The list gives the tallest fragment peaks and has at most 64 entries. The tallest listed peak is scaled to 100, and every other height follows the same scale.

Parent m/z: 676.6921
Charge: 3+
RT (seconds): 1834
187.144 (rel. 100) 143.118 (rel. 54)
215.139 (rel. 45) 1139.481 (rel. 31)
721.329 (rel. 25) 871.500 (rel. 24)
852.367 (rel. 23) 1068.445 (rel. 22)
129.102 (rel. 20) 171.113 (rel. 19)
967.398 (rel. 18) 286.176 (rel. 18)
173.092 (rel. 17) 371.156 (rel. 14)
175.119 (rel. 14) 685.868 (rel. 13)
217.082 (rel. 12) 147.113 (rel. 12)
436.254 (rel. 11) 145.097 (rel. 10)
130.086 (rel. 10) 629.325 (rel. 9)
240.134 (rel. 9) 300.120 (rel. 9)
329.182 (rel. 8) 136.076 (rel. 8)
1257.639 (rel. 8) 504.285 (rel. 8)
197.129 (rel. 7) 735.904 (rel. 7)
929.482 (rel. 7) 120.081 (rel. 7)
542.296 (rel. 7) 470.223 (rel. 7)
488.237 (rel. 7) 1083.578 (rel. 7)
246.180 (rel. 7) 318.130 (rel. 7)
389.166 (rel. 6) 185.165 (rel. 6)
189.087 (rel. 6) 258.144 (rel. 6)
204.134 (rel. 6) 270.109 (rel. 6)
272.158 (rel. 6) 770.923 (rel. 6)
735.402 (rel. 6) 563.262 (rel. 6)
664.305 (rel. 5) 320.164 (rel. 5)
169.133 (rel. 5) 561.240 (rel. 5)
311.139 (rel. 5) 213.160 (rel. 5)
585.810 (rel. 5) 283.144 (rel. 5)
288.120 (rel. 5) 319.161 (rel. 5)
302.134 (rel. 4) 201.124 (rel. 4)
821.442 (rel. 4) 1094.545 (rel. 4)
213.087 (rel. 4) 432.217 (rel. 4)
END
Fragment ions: 129.102 = y_1-H2O | 130.086 = y_1-NH3 | 143.118 = a_2 | 147.113 = y_1 | 171.113 = b_2 | 240.134 = b_3-H2O | 246.180 = y_2 | 258.144 = b_3 | 272.158 = internal TAV | 300.120 = internal SPD | 302.134 = internal ETA | 318.130 = internal SET | 389.166 = internal SETA | 436.254 = y_8++ | 470.223 = b_5-H2O | 488.237 = b_5 | 542.296 = y_10++ | 585.810 = y_11++ | 629.325 = y_12++ | 685.868 = y_13++ | 735.402 = y_14++ | 735.904 = y_14++ iso1 | 770.923 = y_15++ | 821.442 = y_16++ | 871.500 = y_8 | 929.482 = y_18++ | 1083.578 = y_10 | 1257.639 = y_12
Candidate: AVSETAVISSPDPSRGEVVK, 99%
Modifications: none; Monoisotopic mass: 2027.0535 Da; Error: +0.5 ppm; Share of listed intensity explained: 38%; Precursor neutral mass: 2027.054 Da

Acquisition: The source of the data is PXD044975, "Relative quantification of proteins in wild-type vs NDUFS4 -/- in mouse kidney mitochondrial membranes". The analysed material came from Mus musculus. Sample conditions: material: kidney mitochondrial membranes; genotype: wild type; health: healthy; time: age 4-5 weeks. The enzyme used for digestion was trypsin. Fragmentation was carried out by HCD, with Q Exactive HF as the instrument.